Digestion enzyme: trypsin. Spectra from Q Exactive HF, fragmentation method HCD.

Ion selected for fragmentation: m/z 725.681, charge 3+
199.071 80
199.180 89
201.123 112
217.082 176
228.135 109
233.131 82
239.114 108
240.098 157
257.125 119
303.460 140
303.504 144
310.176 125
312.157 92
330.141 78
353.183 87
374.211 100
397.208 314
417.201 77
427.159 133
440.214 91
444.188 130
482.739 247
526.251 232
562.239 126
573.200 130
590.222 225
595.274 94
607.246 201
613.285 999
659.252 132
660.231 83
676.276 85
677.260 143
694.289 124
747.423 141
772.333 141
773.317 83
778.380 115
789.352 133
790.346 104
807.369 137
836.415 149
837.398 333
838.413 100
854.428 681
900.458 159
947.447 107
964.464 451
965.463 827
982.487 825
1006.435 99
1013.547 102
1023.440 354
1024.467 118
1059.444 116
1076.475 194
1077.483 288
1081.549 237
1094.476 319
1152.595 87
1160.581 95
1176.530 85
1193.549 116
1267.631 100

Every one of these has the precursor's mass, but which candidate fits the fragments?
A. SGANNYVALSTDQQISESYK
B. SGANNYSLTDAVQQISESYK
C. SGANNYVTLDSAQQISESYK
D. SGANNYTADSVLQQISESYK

Option B.

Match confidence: 0.99
Assignments:
- y2, 310.176
- y3, 397.208
- y4, 526.251
- y5, 613.285
- y7, 854.428
- y8, 982.487
- y9, 1081.549
- y10, 1152.595
- y11, 1267.631
- b4, 330.141
- b5, 444.188
- b6, 607.246
- b7, 694.289
- b8, 807.369
- b10, 1023.440
- b11, 1094.476
- b12, 1193.549
- y5-H2O, 595.274
- y7-H2O, 836.415
- y7-NH3, 837.398
- y8-H2O, 964.464
- y8-NH3, 965.463
- y8-H2O++, 482.739
- b5-NH3, 427.159
- b6-NH3, 590.222
- b7-H2O, 676.276
- b7-NH3, 677.260
- b8-H2O, 789.352
- b8-NH3, 790.346
- b11-H2O, 1076.475
- b12-NH3, 1176.530
- int(TD-H2O), 199.071
- int(SL), 201.123
- int(TD), 217.082
- int(VQ), 228.135
- int(QQ), 257.125
- int(SLTD), 417.201